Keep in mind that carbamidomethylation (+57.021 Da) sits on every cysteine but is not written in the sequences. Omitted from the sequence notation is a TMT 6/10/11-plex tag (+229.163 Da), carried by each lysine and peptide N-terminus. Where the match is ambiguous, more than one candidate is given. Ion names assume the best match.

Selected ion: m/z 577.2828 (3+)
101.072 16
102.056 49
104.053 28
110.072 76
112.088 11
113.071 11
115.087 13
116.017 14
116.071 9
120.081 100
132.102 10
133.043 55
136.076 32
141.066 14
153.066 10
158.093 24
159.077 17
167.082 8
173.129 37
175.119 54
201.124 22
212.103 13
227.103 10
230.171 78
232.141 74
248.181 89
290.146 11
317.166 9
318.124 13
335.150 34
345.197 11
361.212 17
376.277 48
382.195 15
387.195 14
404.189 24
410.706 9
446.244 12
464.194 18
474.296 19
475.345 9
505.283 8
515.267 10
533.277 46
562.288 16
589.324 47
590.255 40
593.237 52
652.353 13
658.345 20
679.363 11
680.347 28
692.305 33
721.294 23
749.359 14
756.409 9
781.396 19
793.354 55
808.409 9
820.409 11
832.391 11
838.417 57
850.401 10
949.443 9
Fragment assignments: imm(F) 120.081, tag ion 230.171, b6+ 838.417, y6+ 793.354, imm(C(cam)) 133.043, y1+ 175.119, y4+ 593.237, imm(E) 102.056, b3+ 533.277, y2+ 335.150, y5+ 692.305, b4+ 680.347, y1-NH3+ 158.093, b5+ 781.396, y3+ 464.194, y2-NH3+ 318.124, a4+ 652.353, b2+ 446.244, b1+ 345.197, imm(R-NH3) 112.088, b6-H2O+ 820.409, b3-H2O+ 515.267, y8+ 949.443, a3+ 505.283
Proposed sequence: DTSFTGVTVEECR, confident, 99%
PTMs: only the fixed ones | Molecular formula: C69[13C]4H117N18[15N]O27S | Intensity explained: 47% | Bonds covered: 12 of 12 | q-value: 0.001 | Protein match: Mitochondrial nucleoid factor 1 (LOC100693558, A0A669BPC1) | Observed mass: 1728.827 Da | Order not fixed by the main ion series: none

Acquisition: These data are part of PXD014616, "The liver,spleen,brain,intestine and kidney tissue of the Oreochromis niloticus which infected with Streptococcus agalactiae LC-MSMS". The sample was taken from Oreochromis niloticus niloticus. Proteolysis: trypsin. Run on Q Exactive, fragmented with HCD.